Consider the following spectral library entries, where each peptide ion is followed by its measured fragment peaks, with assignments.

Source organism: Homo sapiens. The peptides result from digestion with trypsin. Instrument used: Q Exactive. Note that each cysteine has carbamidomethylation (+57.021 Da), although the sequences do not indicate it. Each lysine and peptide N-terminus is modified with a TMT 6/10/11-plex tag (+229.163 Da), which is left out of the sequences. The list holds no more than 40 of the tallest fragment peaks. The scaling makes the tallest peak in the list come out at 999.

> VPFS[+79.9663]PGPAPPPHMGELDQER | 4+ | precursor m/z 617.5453
110.071:426 imm. H
120.080:123 imm. F
136.075:105
139.086:169
141.101:242 int PA-CO
155.081:122 int PG
167.081:95
169.096:124 int PA
175.118:312 y(1)
195.112:86 int PP
230.169:641 intact tag
235.118:200 int PH
269.105:73 int HM
286.153:79
301.242:303 a(1)
307.695:143
329.237:999 b(1)
356.221:952
370.219:86
376.273:174
398.730:89
432.218:275 y(3)
447.256:81
468.221:135
473.769:135
482.774:240
492.333:216
557.748:173 y(9)(2+)
573.357:110 b(3)
606.276:98 y(10)(2+)
642.377:299 b(4)-H3PO4
654.800:364 y(11)(2+)
660.329:89 y(5)
703.327:98 y(12)(2+)
796.451:223 b(6)-H3PO4
846.391:343 y(7)
977.428:420 y(8)
1114.488:129 y(9)
1211.541:276 y(10)
1308.594:124 y(11)
How sure: 0.99

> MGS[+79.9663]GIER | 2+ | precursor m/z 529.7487
112.087:143 imm. R-NH3
115.086:86
116.070:161
154.061:53
158.092:152 y(1)-NH3
173.149:56
175.119:731 y(1)
186.152:70
226.118:66
230.170:471 intact tag
269.124:116
269.160:58
287.134:76 y(2)-NH3
304.161:65 y(2)
333.215:79 a(1)
361.210:120 b(1)
376.275:61
418.232:53 b(2)
474.267:81 y(4)
480.759:999 p-H3PO4(2+)
487.253:95 b(3)-H3PO4
489.765:486
516.278:76
544.274:468 b(4)-H3PO4
562.285:137
600.309:119 y(6)-H3PO4
629.363:345
647.374:81
657.357:236 b(5)-H3PO4
675.369:71
731.348:80
758.407:63
786.401:87 b(6)-H3PO4
788.371:102
802.385:163
803.379:163
804.410:91
805.395:334
823.405:74
824.401:84
How sure: 0.99

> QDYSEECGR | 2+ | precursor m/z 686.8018
112.050:173
112.087:230 imm. R-NH3
118.764:132
132.049:138
133.043:239 imm. C(cam)
136.061:188
136.075:235 imm. Y
152.056:187
153.093:141
154.817:169
158.092:559 y(1)-NH3
160.391:156
175.119:999 y(1)
183.409:132
218.059:178 int CG
230.170:948 intact tag
232.141:151 y(2)
252.317:141
290.080:147 int EC
328.709:149
330.234:411 a(1)
358.227:390 b(1)
359.213:176
392.172:246 y(3)
433.113:140
473.256:881 b(2)
487.439:155
521.215:194 y(4)
549.211:144
559.798:158
655.287:178
748.808:172
852.394:418 b(5)
865.313:178
900.350:675 y(7)
1197.443:196
1214.475:244
1215.470:534
1218.486:276
How sure: 0.99

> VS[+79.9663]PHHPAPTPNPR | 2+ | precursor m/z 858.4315
110.071:148 imm. H
136.061:114
152.056:137
173.149:112
175.118:86 y(1)
212.102:113 int PN
230.169:578 intact tag
235.118:118 int PH
255.144:269 y(2)-NH3
272.171:181 y(2)
301.243:206 a(1)
329.238:264 b(1)
369.187:86 y(3)-NH3
398.259:510 b(2)-H3PO4
416.269:162
423.234:73
466.240:83 y(4)-NH3
483.265:108 y(4)
495.312:126 b(3)-H3PO4
604.375:127
632.369:295 b(4)-H3PO4
650.379:125
681.365:166 y(6)
741.433:308
752.402:103 y(7)
759.444:164
769.428:183 b(5)-H3PO4
787.434:258
809.440:605 p-H3PO4(2+)
818.445:471
832.430:109 y(8)-NH3
849.455:999 y(8)
986.512:288 y(9)
1123.578:113 y(10)
1220.618:287 y(11)
1289.650:102 y(12)-H3PO4
1460.751:106
1463.756:191
1478.764:79
1481.769:73
How sure: 0.99